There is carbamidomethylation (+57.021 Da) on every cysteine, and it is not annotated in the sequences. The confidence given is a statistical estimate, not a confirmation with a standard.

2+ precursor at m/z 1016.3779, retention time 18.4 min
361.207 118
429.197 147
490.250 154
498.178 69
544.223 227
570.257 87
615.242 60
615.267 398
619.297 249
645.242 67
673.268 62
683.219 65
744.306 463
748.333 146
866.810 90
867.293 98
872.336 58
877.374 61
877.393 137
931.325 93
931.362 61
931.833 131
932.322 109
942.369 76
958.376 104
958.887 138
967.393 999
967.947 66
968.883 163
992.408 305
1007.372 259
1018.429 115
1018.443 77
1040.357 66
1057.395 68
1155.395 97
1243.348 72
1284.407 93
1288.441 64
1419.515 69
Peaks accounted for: 361.207 -> y3 +DVK; 490.250 -> y4 +E; 619.297 -> y5 +E; 748.333 -> y6 +E; 877.374 -> y7 +E; 992.408 -> y8 +D; 1288.441 -> y10 +S(+79.97)E; 866.810 -> y14^2; 931.325 -> y15^2 +E; 429.197 -> b4; 544.223 -> b5 +D; 615.267 -> b6 +A; 744.306 -> b7 +E; 1040.357 -> b9 +S(+79.97)E; 1155.395 -> b10 +D; 1284.407 -> b11 +E; 942.369 -> b9-H3PO4; 1057.395 -> b10-H3PO4; 967.393 -> p-H3PO4^2; 1007.372 -> p-H2O^2; 931.833 -> y15^2+i
Peptide call: AVEEDAES(+79.97)EDEEEEDVK
Est. probability: 0.99
Lower-ranked matches: nothing close
Bond coverage: 12 of 16 | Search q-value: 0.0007 | Protein match: Nucleophosmin (NPM1, P06748) | Organism: Homo sapiens | Observed mass: 2030.741 Da | Order taken from the database: A1-V2, S8-E9, D15-K17

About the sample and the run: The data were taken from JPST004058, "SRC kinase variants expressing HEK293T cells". Species of origin: Homo sapiens. Experimental condition: strain: HEK293T; material: cell lysate; extract: TiO2 phosphopeptide enrichment. Protease used: trypsin.